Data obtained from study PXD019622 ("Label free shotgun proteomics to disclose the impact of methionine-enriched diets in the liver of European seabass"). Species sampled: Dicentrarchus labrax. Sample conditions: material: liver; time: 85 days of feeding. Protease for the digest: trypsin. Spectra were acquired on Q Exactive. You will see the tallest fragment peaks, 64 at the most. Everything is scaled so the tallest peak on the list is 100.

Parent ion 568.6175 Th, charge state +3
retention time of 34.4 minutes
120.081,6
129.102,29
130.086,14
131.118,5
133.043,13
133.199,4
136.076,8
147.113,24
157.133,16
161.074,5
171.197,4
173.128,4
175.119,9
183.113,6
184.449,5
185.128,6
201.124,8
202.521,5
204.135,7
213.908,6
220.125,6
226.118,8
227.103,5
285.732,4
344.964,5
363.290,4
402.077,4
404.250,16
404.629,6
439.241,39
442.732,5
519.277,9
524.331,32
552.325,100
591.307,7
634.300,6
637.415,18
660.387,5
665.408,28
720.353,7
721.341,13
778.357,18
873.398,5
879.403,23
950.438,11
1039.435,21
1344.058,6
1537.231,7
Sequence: RGPQLIC(cam)TGSDDGTVK - 99%
Modifications: carbamidomethylation on C7
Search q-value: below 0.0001
Protein: U5 small nuclear ribonucleoprotein 40 kDa protein (snrnp40, A0A8C4EI41)
Observed mass: 1702.831 Da
Ion assignments: {"b5": 552.325, "b4": 439.241, "a5": 524.331, "y1-H2O": 129.102, "b6": 665.408, "y1": 147.113, "y9": 879.403, "y10": 1039.435, "a6": 637.415, "y8": 778.357, "y4": 404.250, "y1-NH3": 130.086, "y7": 721.341, "immonium C(cam)": 133.043, "y5": 519.277, "internal-PQ": 226.118, "internal-TV": 201.124, "b4++": 220.125, "y6": 634.300, "internal-TV-H2O": 183.113, "internal-TV-CO": 173.128}